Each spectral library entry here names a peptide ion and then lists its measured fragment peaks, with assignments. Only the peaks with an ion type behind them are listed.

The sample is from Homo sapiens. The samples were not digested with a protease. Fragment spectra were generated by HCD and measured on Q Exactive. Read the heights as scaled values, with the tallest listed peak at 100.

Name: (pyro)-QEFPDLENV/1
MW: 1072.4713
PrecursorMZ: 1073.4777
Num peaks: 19
86.097 21 L/I immonium
120.081 17 F immonium
213.087 93 a2
232.129 8 y2
326.171 43 PDL internal
360.155 32 a3
388.150 19 b3
455.214 78 PDLE internal
473.242 5 FPDL internal
485.201 5 b4
569.256 22 PDLEN internal
582.225 7 b5-H2O
600.230 100 b5
668.324 11 y6-H2O
669.310 7 y6-NH3
685.317 7 a6
686.334 46 y6
713.316 18 b6
833.394 7 y7
Certainty: secure

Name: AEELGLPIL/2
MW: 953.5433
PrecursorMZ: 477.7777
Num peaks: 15
70.066 63 P immonium
86.097 100 L/I immonium
102.055 6 E immonium
132.102 48 y1
173.092 12 a2
201.087 19 b2
245.186 5 y2
330.129 8 b3
342.239 23 y3
500.236 11 b5
585.320 8 a6
595.307 5 b6-H2O
613.319 25 b6
682.375 4 a7
710.370 6 b7
Certainty: secure

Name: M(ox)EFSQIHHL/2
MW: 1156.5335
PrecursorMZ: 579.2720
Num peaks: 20
84.045 20 E-H2O immonium
86.097 100 L/I immonium
101.071 18 Q immonium
102.055 17 E immonium
110.072 41 H immonium
120.081 41 F immonium
132.102 33 y1
213.087 8 b2-CH4SO
249.091 24 a2
259.072 10 b2-H2O
269.161 30 y2
277.086 31 b2
360.156 8 b3-CH4SO
406.221 22 y3
424.154 16 b3
519.304 8 y4
547.274 15 precursor-CH4SO^2
734.394 32 y6
881.462 38 y7
1010.509 8 y8
Certainty: secure

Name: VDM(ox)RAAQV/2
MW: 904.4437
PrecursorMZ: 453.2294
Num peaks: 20
72.082 100 V immonium
84.045 10 Q-NH3 immonium
101.071 13 Q immonium
118.086 19 y1
187.108 5 a2
215.103 6 b2
228.134 5 y2-H2O
229.118 17 y2-NH3
394.688 3 b7^2
444.717 2 precursor-NH3^2
589.274 3 b5
596.316 3 b6-CH4SO
660.313 12 b6
674.330 3 y6-NH3
691.357 4 y6
724.376 2 b7-CH4SO
742.384 4 y7-CH4SO
788.380 8 b7
789.358 8 y7-NH3
806.386 10 y7
Certainty: secure

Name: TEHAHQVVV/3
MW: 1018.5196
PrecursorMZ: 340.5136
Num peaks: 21
72.082 100 V immonium
74.061 4 a1
84.045 6 E-H2O immonium
101.071 9 Q immonium
102.055 3 E immonium
110.072 7 H immonium
118.087 27 y1
203.103 3 a2
209.104 1 HA internal
231.097 3 b2
249.098 2 EH-H2O internal
267.109 3 EH internal
343.655 2 b6-H2O^2
352.659 40 b6^2
393.190 2 b7-H2O^2
402.193 16 b7^2
474.221 1 HAHQ internal
548.260 2 a5
576.253 8 b5
704.310 10 b6
803.381 4 b7
Certainty: secure

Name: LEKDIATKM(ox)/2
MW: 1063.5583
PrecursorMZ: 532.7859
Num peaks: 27
74.061 9 T immonium
84.081 37 K-NH3 immonium
86.097 67 L/I immonium
102.055 11 E immonium
166.053 100 y1
215.139 47 a2
230.150 18 y2-CH4SO
243.134 34 b2
294.148 22 y2
395.197 21 y3
403.211 10 y7-NH3^2
411.723 83 y7^2
466.230 30 y4
476.245 22 y8^2
486.256 26 b4
500.786 43 precursor-CH4SO^2
523.775 36 precursor-H2O^2
579.318 24 y5
599.341 15 b5
630.347 11 y6-CH4SO
670.379 13 b6
694.344 45 y6
758.439 10 y7-CH4SO
771.421 18 b7
822.438 42 y7
899.515 16 b8
951.490 9 y8
Certainty: secure